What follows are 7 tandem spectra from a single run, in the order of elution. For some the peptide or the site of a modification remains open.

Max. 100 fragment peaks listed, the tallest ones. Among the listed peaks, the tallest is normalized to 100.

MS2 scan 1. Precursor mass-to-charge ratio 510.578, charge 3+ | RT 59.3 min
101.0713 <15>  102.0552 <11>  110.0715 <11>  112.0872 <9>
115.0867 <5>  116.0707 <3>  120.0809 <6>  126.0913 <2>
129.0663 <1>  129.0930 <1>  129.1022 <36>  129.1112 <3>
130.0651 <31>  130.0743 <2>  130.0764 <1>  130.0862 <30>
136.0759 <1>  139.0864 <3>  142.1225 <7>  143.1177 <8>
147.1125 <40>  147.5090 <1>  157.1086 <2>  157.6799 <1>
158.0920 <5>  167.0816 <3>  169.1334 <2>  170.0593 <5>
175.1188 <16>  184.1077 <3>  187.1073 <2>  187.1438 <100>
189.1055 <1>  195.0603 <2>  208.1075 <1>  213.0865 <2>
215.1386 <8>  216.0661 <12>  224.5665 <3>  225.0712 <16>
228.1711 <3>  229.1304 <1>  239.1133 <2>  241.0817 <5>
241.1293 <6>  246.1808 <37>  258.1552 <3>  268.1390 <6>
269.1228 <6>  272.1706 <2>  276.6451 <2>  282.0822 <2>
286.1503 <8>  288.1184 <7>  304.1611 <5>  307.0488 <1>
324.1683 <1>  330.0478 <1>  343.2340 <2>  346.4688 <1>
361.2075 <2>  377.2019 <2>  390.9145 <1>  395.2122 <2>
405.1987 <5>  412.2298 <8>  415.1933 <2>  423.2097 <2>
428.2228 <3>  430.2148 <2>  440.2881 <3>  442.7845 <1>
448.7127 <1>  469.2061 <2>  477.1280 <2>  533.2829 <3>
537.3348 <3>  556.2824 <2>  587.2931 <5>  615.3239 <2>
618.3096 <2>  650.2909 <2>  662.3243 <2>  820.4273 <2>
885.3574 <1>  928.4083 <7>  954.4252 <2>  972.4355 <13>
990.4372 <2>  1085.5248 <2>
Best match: TLTRTS[Phospho]QETADVK - 65%; alternatively TLTRT[Phospho]SQETADVK - 15%; alternatively TLT[Phospho]RTSQETADVK - 10%; alternatively TLTRTSQET[Phospho]ADVK - 5%
The doubt is over which residue is modified.
Taxon: Homo sapiens
Labelled peaks (top candidate):
  101.0713 imm(Q)
  102.0552 imm(E)
  112.0872 imm(R-NH3)
  129.1022 y1-H2O
  130.0862 y1-NH3
  147.1125 y1
  187.1438 a2
  215.1386 b2
  228.1711 y2-H2O
  246.1808 y2
  288.1184 internal-TAD
  361.2075 y3
  430.2148 y8-H3PO4++

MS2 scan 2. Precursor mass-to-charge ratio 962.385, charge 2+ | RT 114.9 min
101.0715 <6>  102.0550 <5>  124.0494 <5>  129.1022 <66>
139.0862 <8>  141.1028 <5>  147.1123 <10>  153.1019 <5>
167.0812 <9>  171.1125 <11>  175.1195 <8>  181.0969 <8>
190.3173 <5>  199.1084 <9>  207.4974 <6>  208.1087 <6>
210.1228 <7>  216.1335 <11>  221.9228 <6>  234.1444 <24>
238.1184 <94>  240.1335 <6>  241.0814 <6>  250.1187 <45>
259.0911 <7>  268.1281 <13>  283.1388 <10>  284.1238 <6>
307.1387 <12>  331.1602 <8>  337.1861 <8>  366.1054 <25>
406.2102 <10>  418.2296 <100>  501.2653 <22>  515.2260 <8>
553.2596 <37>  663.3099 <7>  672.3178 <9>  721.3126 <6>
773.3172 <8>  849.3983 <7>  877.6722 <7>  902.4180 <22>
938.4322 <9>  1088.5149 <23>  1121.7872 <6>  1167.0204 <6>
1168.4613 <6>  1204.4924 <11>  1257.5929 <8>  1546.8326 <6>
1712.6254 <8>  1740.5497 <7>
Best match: DAPTS[Phospho]PASVASSSST[Phospho]PSSK - 65%; alternatively DAPTS[Phospho]PASVASSS[Phospho]STPSSK - 5%; alternatively DAPTS[Phospho]PASVAS[Phospho]SSSTPSSK - 5%
The doubt is over which residue is modified.
Labelled peaks (top candidate):
  129.1022 y1-H2O
  147.1123 y1
  216.1335 y2-H2O
  234.1444 y2
  284.1238 b3
  366.1054 internal-PTS[Phospho]
  418.2296 y4
  501.2653 y5-H3PO4
  721.3126 y15-H3PO4++
  849.3983 y9-H3PO4

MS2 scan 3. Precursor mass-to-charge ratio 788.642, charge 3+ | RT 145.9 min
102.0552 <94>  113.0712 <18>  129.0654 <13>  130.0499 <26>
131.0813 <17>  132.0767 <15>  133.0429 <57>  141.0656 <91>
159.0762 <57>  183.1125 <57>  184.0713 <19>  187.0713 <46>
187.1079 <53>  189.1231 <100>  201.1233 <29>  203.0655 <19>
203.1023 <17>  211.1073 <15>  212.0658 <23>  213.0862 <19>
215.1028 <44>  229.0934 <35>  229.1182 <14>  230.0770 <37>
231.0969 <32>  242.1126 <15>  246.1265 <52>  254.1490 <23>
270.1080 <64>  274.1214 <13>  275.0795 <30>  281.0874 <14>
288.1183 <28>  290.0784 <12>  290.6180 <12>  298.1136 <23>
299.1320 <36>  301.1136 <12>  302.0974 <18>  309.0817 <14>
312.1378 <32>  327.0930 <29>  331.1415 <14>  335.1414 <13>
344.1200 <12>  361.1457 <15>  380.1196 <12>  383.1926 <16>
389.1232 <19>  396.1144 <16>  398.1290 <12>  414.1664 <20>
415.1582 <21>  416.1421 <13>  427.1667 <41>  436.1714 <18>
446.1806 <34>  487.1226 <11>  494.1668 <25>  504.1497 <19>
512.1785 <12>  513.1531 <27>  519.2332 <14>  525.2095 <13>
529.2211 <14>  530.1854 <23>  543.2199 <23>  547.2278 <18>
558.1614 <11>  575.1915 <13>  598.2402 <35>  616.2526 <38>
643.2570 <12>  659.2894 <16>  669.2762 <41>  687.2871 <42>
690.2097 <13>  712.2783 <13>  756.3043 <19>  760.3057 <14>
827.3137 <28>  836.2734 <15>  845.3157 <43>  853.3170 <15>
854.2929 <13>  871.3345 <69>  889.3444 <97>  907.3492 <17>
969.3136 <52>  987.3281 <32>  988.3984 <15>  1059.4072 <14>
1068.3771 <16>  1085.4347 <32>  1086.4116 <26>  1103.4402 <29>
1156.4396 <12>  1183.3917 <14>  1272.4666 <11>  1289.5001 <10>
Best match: EC[Carbamidomethyl]RTS[Phospho]ASDVDADNNC[Carbamidomethyl]LGTEVA - 80%; alternatively EC[Carbamidomethyl]RT[Phospho]SASDVDADNNC[Carbamidomethyl]LGTEVA - 15%
The doubt is over which residue is modified.
Taxon: Homo sapiens
Labelled peaks (top candidate):
  102.0552 a1
  133.0429 imm(C(cam))
  189.1231 y2
  270.1080 internal-GTE-H2O
  274.1214 b4++
  288.1183 internal-GTE
  290.0784 b2
  301.1136 internal-ADN
  302.0974 internal-DAD
  331.1415 internal-C[Carbamidomethyl]LG
  344.1200 internal-DNN
  389.1232 internal-NNC[Carbamidomethyl]
  415.1582 internal-ADNN
  416.1421 internal-DADN
  446.1806 b3
  494.1668 b8++
  504.1497 internal-DNNC[Carbamidomethyl]
  519.2332 a4
  529.2211 b4-H2O
  547.2278 b4
  616.2526 b5-H3PO4
  687.2871 b6-H3PO4
  854.2929 b7-H2O
  889.3444 b8-H3PO4
  969.3136 b8-H2O
  987.3281 b8
  988.3984 b9-H3PO4
  1068.3771 b9-H2O
  1086.4116 b9
  1103.4402 b10-H3PO4
  1183.3917 b10-H2O
  1272.4666 b11
  1289.5001 b12-H3PO4

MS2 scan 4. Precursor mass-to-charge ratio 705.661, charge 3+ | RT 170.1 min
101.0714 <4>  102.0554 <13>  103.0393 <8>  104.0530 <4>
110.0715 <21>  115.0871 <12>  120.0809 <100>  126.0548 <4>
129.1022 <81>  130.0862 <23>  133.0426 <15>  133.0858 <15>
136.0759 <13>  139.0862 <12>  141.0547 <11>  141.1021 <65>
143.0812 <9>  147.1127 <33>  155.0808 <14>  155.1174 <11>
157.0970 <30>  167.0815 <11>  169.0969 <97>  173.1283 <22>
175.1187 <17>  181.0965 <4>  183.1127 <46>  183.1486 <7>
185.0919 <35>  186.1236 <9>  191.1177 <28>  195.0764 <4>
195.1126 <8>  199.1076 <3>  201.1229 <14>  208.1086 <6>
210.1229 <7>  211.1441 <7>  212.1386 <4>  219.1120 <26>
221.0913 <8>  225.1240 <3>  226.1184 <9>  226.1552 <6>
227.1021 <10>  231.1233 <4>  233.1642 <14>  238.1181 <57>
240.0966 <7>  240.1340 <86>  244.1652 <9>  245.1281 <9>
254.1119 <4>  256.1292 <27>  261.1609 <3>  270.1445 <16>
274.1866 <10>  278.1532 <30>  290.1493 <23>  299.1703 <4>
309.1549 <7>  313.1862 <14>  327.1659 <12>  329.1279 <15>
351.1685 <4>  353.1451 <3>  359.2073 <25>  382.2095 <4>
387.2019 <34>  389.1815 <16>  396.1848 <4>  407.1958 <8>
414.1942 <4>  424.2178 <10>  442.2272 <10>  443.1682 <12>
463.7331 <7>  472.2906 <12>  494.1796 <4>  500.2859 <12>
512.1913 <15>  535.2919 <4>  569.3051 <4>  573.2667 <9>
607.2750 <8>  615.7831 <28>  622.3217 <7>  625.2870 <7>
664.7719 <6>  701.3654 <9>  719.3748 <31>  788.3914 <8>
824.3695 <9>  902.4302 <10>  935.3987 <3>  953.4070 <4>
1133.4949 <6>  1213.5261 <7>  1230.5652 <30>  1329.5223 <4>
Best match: LSSPAAFLPAC[Carbamidomethyl]NS[Phospho]PSKEMK - 99%
Molecular formula: C88H144N23O31PS2
Taxon: Homo sapiens
Labelled peaks:
  102.0554 imm(E)
  104.0530 imm(M)
  120.0809 imm(F)
  129.1022 y1-H2O
  130.0862 y1-NH3
  133.0426 imm(C(cam))
  147.1127 y1
  173.1283 a2
  183.1127 b2-H2O
  201.1229 b2
  238.1181 internal-SPA-H2O
  240.1340 internal-PAA
  256.1292 internal-SPA
  270.1445 b3-H2O
  278.1532 y2
  290.1493 internal-AAF
  313.1862 internal-PSK
  327.1659 internal-SPAA
  329.1279 internal-PAC[Carbamidomethyl]
  387.2019 internal-PAAF
  389.1815 y3-H2O
  407.1958 y3
  442.2272 internal-PSKE
  443.1682 internal-PAC[Carbamidomethyl]N
  500.2859 internal-PAAFL
  535.2919 y4
  573.2667 internal-PSKEM
  615.7831 y11-H3PO4++
  622.3217 y5
  664.7719 y11++
  701.3654 y6-H2O
  719.3748 y6
  788.3914 y7-H3PO4
  1230.5652 y11-H3PO4

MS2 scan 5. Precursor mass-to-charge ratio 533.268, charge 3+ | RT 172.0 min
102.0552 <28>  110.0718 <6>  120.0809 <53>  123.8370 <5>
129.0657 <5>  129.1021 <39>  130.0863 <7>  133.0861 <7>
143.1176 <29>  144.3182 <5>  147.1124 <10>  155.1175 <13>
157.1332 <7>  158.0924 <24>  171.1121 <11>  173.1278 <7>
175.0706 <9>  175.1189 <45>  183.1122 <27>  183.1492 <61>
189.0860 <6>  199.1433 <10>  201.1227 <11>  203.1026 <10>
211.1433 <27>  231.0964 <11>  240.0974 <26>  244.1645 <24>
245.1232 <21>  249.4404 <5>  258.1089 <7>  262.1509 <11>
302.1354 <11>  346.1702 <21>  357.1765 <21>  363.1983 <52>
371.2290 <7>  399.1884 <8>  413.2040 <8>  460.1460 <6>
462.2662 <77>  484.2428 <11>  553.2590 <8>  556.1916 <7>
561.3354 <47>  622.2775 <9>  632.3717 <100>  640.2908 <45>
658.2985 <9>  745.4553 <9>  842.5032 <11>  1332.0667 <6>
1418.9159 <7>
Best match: SST[Phospho]VTEAPIAVVTSR - 50%; alternatively SSTVT[Phospho]EAPIAVVTSR - 25%; alternatively SS[Phospho]TVTEAPIAVVTSR - 10%; alternatively S[Phospho]STVTEAPIAVVTSR - 10%
The doubt is over which residue is modified.
Taxon: Homo sapiens
Labelled peaks (top candidate):
  102.0552 imm(E)
  143.1176 internal-AV-CO
  158.0924 y1-NH3
  171.1121 internal-AV
  173.1278 internal-VT-CO
  175.0706 b2
  175.1189 y1
  183.1122 internal-VT-H2O
  183.1492 internal-PI-CO
  189.0860 internal-TS
  199.1433 internal-VV
  201.1227 internal-VT
  203.1026 internal-TE-CO
  211.1433 internal-PI
  231.0964 internal-TE
  245.1232 y2-NH3
  258.1089 b3-H3PO4
  262.1509 y2
  302.1354 internal-TEA
  346.1702 y3-NH3
  357.1765 b4-H3PO4
  363.1983 y3
  371.2290 internal-AVVT
  399.1884 internal-TEAP
  462.2662 y4
  561.3354 y5
  632.3717 y6
  658.2985 b7-H3PO4
  745.4553 y7
  842.5032 y8

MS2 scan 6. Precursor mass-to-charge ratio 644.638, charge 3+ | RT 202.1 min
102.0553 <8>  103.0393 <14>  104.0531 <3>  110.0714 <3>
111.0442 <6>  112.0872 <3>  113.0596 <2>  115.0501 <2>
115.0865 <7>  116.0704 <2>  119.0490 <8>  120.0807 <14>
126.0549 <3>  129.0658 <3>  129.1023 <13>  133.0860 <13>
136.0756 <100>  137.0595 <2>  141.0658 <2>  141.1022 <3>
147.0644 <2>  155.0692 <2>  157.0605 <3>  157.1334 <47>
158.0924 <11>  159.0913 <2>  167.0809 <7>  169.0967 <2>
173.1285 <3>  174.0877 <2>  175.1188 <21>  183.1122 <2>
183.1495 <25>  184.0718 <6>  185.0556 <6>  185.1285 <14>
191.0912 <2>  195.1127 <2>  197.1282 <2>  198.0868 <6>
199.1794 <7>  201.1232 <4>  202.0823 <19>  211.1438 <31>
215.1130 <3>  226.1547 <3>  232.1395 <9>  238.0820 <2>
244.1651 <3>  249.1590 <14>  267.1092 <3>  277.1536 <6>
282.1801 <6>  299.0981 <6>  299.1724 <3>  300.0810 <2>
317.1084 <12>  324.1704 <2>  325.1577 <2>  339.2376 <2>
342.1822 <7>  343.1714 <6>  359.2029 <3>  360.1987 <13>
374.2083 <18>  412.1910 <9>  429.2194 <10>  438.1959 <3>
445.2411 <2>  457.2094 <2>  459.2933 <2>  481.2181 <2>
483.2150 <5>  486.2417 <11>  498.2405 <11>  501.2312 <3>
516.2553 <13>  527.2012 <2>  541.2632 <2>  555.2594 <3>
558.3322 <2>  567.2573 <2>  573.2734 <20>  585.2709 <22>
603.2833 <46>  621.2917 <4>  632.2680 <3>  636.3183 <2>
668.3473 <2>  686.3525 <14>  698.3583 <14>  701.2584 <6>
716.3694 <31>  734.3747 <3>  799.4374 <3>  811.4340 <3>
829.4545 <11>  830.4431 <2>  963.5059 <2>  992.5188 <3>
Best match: ALNSDMPLYILSSS[Phospho]QGR - 90%; alternatively ALNSDMPLYILSS[Phospho]SQGR - 5%
The doubt is over which residue is modified.
Molecular formula: C79H131N22O30PS
Taxon: Homo sapiens
Labelled peaks (top candidate):
  104.0531 imm(M)
  112.0872 imm(R-NH3)
  136.0756 imm(Y)
  157.1334 a2
  158.0924 y1-NH3
  173.1285 internal-LS-CO
  174.0877 internal-NS-CO
  175.1188 y1
  183.1122 internal-LS-H2O
  183.1495 internal-PL-CO
  184.0718 internal-NS-H2O
  185.1285 b2
  201.1232 internal-LS
  202.0823 internal-NS
  211.1438 internal-PL
  215.1130 y2-NH3
  232.1395 y2
  249.1590 internal-LY-CO
  277.1536 internal-LY
  299.0981 internal-NSD-H2O
  299.1724 b3
  317.1084 internal-NSD
  342.1822 internal-MPL
  343.1714 y3-NH3
  360.1987 y3
  374.2083 internal-PLY
  429.2194 y4-H3PO4
  457.2094 internal-DMPL
  483.2150 b5-H2O
  501.2312 b5
  516.2553 y5-H3PO4
  527.2012 y4
  603.2833 y6-H3PO4
  632.2680 b6
  701.2584 y6
  716.3694 y7-H3PO4
  829.4545 y8-H3PO4
  992.5188 y9-H3PO4

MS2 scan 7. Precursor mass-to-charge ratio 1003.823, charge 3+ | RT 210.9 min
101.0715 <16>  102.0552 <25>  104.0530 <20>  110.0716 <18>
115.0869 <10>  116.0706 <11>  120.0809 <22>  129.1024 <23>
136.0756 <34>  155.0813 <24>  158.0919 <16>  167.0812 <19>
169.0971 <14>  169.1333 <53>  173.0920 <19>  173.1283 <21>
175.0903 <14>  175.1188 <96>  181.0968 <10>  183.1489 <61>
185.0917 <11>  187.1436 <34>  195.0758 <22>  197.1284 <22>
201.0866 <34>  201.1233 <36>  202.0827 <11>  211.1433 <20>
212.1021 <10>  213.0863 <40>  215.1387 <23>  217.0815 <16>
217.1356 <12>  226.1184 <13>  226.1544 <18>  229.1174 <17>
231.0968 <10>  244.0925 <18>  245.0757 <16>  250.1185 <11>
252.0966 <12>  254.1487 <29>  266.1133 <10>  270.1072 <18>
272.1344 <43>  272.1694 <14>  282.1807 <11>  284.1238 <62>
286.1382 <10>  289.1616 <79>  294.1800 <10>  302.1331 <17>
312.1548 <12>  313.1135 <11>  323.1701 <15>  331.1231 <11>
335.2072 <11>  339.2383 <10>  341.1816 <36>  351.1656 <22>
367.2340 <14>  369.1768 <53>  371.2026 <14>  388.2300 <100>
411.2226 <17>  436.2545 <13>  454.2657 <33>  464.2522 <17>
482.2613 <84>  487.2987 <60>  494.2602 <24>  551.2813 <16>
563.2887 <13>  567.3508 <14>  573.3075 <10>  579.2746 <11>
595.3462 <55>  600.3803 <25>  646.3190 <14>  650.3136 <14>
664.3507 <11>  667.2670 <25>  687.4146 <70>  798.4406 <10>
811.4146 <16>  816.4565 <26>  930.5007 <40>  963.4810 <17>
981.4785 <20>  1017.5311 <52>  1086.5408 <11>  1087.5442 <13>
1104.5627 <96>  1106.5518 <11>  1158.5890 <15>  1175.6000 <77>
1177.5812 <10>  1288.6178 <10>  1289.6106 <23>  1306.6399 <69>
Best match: IDGPVISEST[Phospho]PIAETIMASSNESLVVNR - 45%; alternatively IDGPVISES[Phospho]TPIAETIMASSNESLVVNR - 35%; alternatively IDGPVISESTPIAET[Phospho]IMASSNESLVVNR - 20%
The doubt is over which residue is modified.
Taxon: Homo sapiens
Labelled peaks (top candidate):
  102.0552 imm(E)
  104.0530 imm(M)
  155.0813 internal-GP
  158.0919 y1-NH3
  169.1333 internal-PV-CO
  173.0920 internal-AE-CO
  175.1188 y1
  183.1489 internal-PI-CO
  187.1436 internal-TI-CO
  197.1284 internal-PV
  201.0866 internal-AE
  201.1233 a2
  202.0827 internal-SN
  211.1433 internal-PI
  213.0863 internal-ET-H2O
  215.1387 internal-TI
  217.0815 internal-SE
  229.1174 b2
  231.0968 internal-ET
  244.0925 internal-NE
  254.1487 internal-GPV
  270.1072 internal-DGP
  272.1344 y2-NH3
  282.1807 internal-PIA
  284.1238 internal-AET-H2O
  286.1382 b3
  289.1616 y2
  302.1331 internal-AET
  313.1135 internal-SNE-H2O
  331.1231 internal-SNE
  335.2072 y6-H2O++
  367.2340 internal-GPVI
  369.1768 internal-DGPV
  371.2026 y3-NH3
  388.2300 y3
  411.2226 internal-PIAE
  454.2657 a5
  464.2522 b5-H2O
  482.2613 b5
  487.2987 y4
  567.3508 a6
  595.3462 b6
  600.3803 y5
  687.4146 y6
  798.4406 y7-H2O
  811.4146 b8
  816.4565 y7
  930.5007 y8
  981.4785 b10-H3PO4
  1017.5311 y9
  1087.5442 y10-NH3
  1104.5627 y10
  1175.6000 y11
  1289.6106 b12
  1306.6399 y12

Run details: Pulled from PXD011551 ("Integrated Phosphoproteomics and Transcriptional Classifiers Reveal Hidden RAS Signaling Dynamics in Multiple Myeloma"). Sample origin: Homo sapiens. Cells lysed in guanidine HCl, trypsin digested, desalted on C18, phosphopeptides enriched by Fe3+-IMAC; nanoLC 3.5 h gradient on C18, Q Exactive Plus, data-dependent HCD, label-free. Sample conditions: health: multiple myeloma; strain: MM.1S; extract: phosphopeptide enrichment (Fe3+-IMAC). Protease: trypsin. Precursors were fragmented using HCD; instrument: Q Exactive Plus.